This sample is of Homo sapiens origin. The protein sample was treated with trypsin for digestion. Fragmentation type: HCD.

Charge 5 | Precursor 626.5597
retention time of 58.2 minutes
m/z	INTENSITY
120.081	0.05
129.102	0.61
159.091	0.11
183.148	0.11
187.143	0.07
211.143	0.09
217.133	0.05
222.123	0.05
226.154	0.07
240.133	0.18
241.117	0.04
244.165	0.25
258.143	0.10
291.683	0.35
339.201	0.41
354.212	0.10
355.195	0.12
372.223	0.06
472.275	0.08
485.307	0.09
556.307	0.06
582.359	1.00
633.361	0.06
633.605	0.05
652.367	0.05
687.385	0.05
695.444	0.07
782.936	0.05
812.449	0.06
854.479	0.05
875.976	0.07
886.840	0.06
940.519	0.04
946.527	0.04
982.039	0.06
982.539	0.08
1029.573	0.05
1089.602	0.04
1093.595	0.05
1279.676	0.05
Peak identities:
120.081	immonium F
129.102	y1-H2O+
159.091	immonium W
183.148	int LP-CO
211.143	int LP
226.154	y2-H2O+
240.133	b2-H2O+
241.117	b2-NH3+
244.165	y2+
258.143	b2+
291.683	y5++
339.201	int PLQ
354.212	y3-H2O+
355.195	y3-NH3+
372.223	y3+
472.275	b4+
485.307	y4+
582.359	y5+
695.444	y6+
782.936	b12++
875.976	b13++
Candidate peptides: {"KETLPFWVRLFFWKQVAEKIPLQPK": "90%"}
Elemental formula: C155H234N36O33; Error: -3.8 ppm; Intensity explained: 80%; Backbone bonds with an ion: 9 of 24; Stretches of unproven order: K1-E2, T3-L4, P5-F12, K14-K19, P24-K25